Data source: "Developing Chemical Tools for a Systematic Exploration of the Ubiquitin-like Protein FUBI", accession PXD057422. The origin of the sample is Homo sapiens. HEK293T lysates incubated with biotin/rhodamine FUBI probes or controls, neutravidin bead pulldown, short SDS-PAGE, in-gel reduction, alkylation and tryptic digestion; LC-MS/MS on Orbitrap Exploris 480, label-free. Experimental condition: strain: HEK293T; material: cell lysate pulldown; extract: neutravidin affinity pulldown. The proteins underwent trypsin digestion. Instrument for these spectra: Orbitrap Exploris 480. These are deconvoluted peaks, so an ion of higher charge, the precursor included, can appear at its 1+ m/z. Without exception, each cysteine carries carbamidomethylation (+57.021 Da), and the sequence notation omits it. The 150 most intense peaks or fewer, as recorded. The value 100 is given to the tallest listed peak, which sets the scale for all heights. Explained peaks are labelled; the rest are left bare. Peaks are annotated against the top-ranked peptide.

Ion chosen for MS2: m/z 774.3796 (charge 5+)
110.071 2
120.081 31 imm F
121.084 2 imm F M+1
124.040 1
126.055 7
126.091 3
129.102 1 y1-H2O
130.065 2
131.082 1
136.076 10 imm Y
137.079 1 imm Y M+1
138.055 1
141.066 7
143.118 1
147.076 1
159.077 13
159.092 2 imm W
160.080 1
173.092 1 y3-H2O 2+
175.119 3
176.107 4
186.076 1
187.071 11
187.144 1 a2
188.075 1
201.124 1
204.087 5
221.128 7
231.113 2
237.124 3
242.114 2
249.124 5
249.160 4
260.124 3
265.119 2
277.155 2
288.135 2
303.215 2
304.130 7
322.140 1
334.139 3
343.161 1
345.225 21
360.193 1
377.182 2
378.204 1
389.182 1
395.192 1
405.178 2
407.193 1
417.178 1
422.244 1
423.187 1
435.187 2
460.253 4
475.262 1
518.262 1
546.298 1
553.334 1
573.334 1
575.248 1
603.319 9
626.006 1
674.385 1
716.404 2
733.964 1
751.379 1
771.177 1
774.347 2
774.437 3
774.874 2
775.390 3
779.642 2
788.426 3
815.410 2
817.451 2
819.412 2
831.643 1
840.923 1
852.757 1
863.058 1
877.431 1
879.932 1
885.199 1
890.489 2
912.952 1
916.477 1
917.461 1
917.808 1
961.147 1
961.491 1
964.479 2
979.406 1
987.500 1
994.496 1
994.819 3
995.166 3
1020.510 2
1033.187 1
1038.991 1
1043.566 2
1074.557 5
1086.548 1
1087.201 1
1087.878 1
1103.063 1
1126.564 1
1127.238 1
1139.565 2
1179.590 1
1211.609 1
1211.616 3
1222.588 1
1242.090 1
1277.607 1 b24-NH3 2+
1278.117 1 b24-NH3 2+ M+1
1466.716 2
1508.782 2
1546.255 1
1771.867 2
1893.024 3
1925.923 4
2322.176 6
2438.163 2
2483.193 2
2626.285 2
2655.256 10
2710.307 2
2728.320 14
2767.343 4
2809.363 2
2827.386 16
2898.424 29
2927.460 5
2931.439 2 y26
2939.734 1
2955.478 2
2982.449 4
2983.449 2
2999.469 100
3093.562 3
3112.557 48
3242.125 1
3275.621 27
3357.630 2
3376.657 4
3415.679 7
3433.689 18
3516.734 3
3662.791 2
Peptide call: TIIITCSFTPGSCTLTAYKLTPSGYEWGRQNTDK isolated at M+1, probability 45%; other, probability 55%